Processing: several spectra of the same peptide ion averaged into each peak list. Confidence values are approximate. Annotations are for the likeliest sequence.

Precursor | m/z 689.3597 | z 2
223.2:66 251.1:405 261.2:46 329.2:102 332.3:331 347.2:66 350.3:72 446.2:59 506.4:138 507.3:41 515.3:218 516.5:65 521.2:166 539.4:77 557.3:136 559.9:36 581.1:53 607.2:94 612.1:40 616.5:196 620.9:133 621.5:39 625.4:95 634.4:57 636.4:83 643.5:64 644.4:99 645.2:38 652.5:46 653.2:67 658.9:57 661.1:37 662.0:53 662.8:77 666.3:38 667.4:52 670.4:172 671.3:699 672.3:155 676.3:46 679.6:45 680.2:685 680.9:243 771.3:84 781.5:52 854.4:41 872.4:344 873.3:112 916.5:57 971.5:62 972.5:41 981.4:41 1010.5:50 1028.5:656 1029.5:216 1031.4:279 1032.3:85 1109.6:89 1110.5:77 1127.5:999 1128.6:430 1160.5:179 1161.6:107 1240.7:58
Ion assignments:
- 223.2: a2
- 251.1: b2
- 329.2: y3-H2O
- 332.3: b3-H2O
- 347.2: y3
- 350.3: b3
- 506.4: b5
- 507.3: b5 13C
- 616.5: b12++
- 620.9: y12++
- 634.4: y6
- 680.2: precursor-H2O++
- 771.3: y7
- 854.4: y8-H2O
- 872.4: y8
- 873.3: y8 13C
- 916.5: b9
- 971.5: y9
- 972.5: y9 13C
- 1010.5: y10-H2O
- 1028.5: y10
- 1029.5: y10 13C
- 1031.4: b10
- 1032.3: b10 13C
- 1109.6: y11-H2O
- 1127.5: y11
- 1128.6: y11 13C
- 1160.5: b11
- 1161.6: b11 13C
- 1240.7: y12
Assignment: HLVGVTHTADEAK
Estimated confidence: almost certain, 99%
Mods: none | Explained intensity: 65% | Stretches of unproven order: T8-A9

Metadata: Sample origin: Schizosaccharomyces pombe. Precursors were fragmented using CID. Fragment m/z values are accurate only to about 0.5.